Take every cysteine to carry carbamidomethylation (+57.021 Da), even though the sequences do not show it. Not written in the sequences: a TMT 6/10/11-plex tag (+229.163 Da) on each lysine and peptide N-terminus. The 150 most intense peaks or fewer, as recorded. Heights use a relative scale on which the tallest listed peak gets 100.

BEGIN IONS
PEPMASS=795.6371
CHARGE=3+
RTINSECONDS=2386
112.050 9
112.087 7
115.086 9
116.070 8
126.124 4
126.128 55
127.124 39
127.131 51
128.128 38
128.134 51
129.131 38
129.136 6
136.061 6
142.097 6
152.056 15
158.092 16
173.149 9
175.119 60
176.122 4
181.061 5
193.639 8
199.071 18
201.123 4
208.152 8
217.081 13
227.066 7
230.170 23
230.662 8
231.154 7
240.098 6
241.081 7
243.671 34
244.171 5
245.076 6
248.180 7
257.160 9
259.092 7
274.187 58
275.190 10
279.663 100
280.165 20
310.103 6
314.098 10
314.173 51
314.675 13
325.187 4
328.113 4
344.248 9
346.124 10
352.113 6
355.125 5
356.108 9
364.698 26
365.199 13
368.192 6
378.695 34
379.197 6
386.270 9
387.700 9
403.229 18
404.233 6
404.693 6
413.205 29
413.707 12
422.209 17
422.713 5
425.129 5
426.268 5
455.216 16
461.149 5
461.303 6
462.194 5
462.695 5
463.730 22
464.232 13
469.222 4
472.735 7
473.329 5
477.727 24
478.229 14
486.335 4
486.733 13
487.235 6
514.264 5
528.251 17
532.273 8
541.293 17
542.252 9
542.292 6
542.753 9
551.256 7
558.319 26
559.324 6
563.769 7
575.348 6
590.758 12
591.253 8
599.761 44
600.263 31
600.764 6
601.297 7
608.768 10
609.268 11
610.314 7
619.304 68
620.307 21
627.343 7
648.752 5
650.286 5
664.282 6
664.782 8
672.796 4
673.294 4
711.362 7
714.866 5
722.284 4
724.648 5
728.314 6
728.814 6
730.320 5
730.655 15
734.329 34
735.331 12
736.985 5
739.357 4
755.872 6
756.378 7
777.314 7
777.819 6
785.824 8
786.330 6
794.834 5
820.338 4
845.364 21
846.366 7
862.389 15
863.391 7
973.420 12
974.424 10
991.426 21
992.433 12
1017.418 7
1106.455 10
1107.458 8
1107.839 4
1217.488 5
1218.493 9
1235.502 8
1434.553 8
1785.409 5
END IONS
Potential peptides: {"RGDS(ph)ES(ph)EEDEQDSEEVR": 0.99}
PTMs: phosphorylation on S4 and phosphorylation on S6
Theoretical neutral mass: 2383.8893 Da
Precursor error: +0.1 ppm
Bond coverage: 12 of 16
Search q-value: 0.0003
Taxon: Homo sapiens
Neutral mass: 2383.889 Da
Ion assignments: 279.663 = b3^2, 619.304 = y5, 175.119 = y1, 274.187 = y2, 126.128 = reporter, 314.173 = b4-H3PO4^2, 128.134 = reporter, 127.131 = reporter, 127.124 = reporter, 128.128 = reporter, 129.131 = reporter, 378.695 = b5-H3PO4^2, 734.329 = y6, 558.319 = b3, 230.170 = cleaved tag, 620.307 = y5 13C, 845.364 = y7-NH3, 991.426 = y8, 280.165 = b3^2 13C, 403.229 = y3, 199.071 = internal SE-H2O, 541.293 = b3-NH3, 158.092 = y1-NH3, 862.389 = y7, 217.081 = internal SE, 314.675 = b4-H3PO4^2 13C, 992.433 = y8 13C, 735.331 = y6 13C, 973.420 = y8-H2O, 275.190 = y2 13C, 974.424 = y8-H2O 13C, 1106.455 = y9, 346.124 = internal SEE, 386.270 = b1, 257.160 = y2-NH3, 1235.502 = y10, 1107.458 = y9 13C, 532.273 = y4, 193.639 = b1^2, 756.378 = b5-H3PO4, 846.366 = y7-NH3 13C, 241.081 = internal EE-H2O, 863.391 = y7 13C, 627.343 = b4-H3PO4, 227.066 = internal ED-H2O, 112.087 = Imm-R-NH3, 259.092 = internal EE, 601.297 = y5-H2O, 559.324 = b3 13C, 129.136 = reporter, 404.233 = y3 13C, 542.292 = b3-NH3 13C, 379.197 = b5-H3PO4^2 13C, 245.076 = internal ED, 461.149 = internal DSEE, 514.264 = y4-H2O, 1217.488 = y10-H2O, 462.695 = b6-H3PO4^2 13C, 426.268 = b2-NH3, 462.194 = b6-H3PO4^2, 648.752 = b9-H3PO4^2, 176.122 = y1 13C, 126.124 = reporter, 328.113 = internal SEE-H2O

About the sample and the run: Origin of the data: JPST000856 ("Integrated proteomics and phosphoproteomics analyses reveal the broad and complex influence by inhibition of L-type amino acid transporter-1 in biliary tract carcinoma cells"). Organism(s): Homo sapiens. Recorded for this sample: strain: HuCCT1; material: biliary tract cancer cells; extract: IMAC phosphopeptide enrichment. Enzyme used for proteolysis: trypsin. Measurements were performed with Q Exactive as the instrument.